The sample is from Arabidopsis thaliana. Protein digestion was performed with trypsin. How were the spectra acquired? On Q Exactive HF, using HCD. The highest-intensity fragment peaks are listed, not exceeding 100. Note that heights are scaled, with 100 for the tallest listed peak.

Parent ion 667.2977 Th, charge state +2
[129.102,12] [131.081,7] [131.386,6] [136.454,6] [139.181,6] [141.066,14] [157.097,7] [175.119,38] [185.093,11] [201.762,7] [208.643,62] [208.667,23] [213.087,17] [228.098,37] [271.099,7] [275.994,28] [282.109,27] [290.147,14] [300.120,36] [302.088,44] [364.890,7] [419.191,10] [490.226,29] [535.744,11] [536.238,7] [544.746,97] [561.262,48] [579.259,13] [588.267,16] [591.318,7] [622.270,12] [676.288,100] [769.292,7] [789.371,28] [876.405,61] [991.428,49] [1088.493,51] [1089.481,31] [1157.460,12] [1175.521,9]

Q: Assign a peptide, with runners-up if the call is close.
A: GTSPDSIDAAEDR
Confidence in the match: firm, 99%
Next best: -

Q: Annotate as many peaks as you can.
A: 131.081 -> a2, 141.066 -> b2-18, 157.097 -> int. SP-28, 175.119 -> y1, 185.093 -> int. SP, 213.087 -> int. PD, 228.098 -> b3-18, 282.109 -> int. SPD-18, 290.147 -> y2, 300.120 -> int. SPD, 419.191 -> y3, 490.226 -> y4, 535.744 -> y10-18^2, 536.238 -> y10-17^2, 544.746 -> y10^2, 561.262 -> y5, 579.259 -> y11-18^2, 588.267 -> y11^2, 676.288 -> y6, 789.371 -> y7, 876.405 -> y8, 991.428 -> y9, 1088.493 -> y10, 1175.521 -> y11

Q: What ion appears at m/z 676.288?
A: m/z 676.288 represents y6, namely the last 6 residues (DAAEDR), charge 1+.

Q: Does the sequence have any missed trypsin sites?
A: The peptide contains none.